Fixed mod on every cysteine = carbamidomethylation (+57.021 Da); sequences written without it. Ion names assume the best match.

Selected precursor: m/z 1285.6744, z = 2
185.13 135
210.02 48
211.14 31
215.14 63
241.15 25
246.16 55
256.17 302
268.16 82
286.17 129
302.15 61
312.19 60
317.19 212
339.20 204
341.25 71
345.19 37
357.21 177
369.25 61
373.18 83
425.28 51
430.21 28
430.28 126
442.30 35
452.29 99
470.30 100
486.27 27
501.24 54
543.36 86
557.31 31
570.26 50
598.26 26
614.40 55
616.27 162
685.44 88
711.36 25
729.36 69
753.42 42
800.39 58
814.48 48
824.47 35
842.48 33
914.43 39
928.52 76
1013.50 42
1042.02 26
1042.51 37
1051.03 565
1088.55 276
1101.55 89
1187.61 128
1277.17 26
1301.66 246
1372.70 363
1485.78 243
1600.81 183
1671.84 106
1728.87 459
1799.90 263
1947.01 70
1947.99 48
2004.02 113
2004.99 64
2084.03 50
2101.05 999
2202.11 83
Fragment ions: 246.16 [y2] | 317.19 [y3] | 430.28 [y4] | 543.36 [y5] | 614.40 [y6] | 685.44 [y7] | 814.48 [y8] | 928.52 [y9] | 1088.55 [y10] | 1187.61 [y11] | 1301.66 [y12] | 1372.70 [y13] | 1485.78 [y14] | 1600.81 [y15] | 1671.84 [y16] | 1728.87 [y17] | 1799.90 [y18] | 2101.05 [y21] | 1051.03 [y21(2+)] | 2202.11 [y22] | 1101.55 [y22(2+)] | 185.13 [b2] | 256.17 [b3] | 369.25 [b4] | 470.30 [b5] | 842.48 [b9] | 2084.03 [y21-17] | 1042.02 [y21-18(2+)] | 1042.51 [y21-17(2+)] | 452.29 [b5-18] | 753.42 [b8-18] | 824.47 [b9-18] | 341.25 [a4] | 442.30 [a5] | 1277.17 [parent-17(2+)] | 215.14 [internal-LT] | 268.16 [internal-ALT-18] | 286.17 [internal-ALT] | 302.15 [internal-PGF] | 312.19 [internal-LTP] | 357.21 [internal-AALT] | 373.18 [internal-PGFA] | 430.21 [internal-PGFAG] | 501.24 [internal-PGFAGA]
Peptide call: LAALTPGFAGADIANVCNEAALIAAR
Confidence: confident
Close rivals: none found
Modified residues: only the fixed ones; Monoisotopic mass: 2569.3323 Da; Explained intensity: 84%; Backbone bonds with an ion: 21 of 25

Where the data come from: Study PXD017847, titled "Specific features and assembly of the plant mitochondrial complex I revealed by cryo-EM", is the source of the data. Organism: Brassica oleracea var. botrytis. Structural study of plant mitochondrial complex I from cauliflower by cryo-electron microscopy, including the carbonic anhydrase domain and an assembly intermediate bound to GLDH. Shotgun proteomics of the purified complex I fraction was used to confirm its protein composition; a single run was deposited. Source instrument: Q Exactive.